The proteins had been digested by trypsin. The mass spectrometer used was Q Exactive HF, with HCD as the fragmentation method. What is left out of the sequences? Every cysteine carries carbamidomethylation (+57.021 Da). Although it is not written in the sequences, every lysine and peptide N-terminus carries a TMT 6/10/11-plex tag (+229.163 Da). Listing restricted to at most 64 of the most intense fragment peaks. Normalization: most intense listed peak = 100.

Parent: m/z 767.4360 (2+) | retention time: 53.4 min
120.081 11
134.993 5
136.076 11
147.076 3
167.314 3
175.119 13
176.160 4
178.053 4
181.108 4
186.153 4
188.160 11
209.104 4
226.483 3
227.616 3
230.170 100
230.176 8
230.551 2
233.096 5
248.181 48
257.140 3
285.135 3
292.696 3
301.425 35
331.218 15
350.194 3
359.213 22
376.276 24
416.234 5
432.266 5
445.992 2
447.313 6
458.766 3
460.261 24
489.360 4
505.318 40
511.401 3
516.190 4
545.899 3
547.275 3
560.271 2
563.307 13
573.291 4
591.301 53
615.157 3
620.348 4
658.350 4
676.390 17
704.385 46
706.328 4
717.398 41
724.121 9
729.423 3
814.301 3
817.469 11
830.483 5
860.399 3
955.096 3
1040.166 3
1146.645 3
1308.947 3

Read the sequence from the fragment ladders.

The 2+ precursor at m/z 767.4360 corresponds to a neutral mass of 1532.857 Da.

From the C-terminus, the y series, with water plus one proton (19.018) as its origin:
y1 376.276: +357.258 = K(+229.16)
y2 505.318: +129.042 = E
y3 620.348: +115.030 = D
y4 717.398: +97.050 = P
y5 830.483: +113.085 = L/I
Beyond the last y ion, up to the whole peptide (MH+): 703.38 = unidentified residues

b-ion series, N-terminus onward, starting at 1.007 (a proton):
b1 359.213: +358.206 = E with the terminal +229.16
b2 460.261: +101.048 = T
b3 591.301: +131.040 = M
b4 704.385: +113.084 = L/I
b5 817.469: +113.084 = L/I

Calculated mass 1532.853 Da; matched peptide ETMIIPDEK. Telling L from I takes more than these masses.

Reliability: 99%
Peak assignments: 230.170 whole tag, 233.096 int. TM, 331.218 a1, 350.194 y4-H2O(2+), 359.213 b1, 376.276 y1, 432.266 a2, 460.261 b2, 505.318 y2, 563.307 a3, 573.291 b3-H2O, 591.301 b3, 620.348 y3, 676.390 a4, 704.385 b4, 717.398 y4, 817.469 b5, 830.483 y5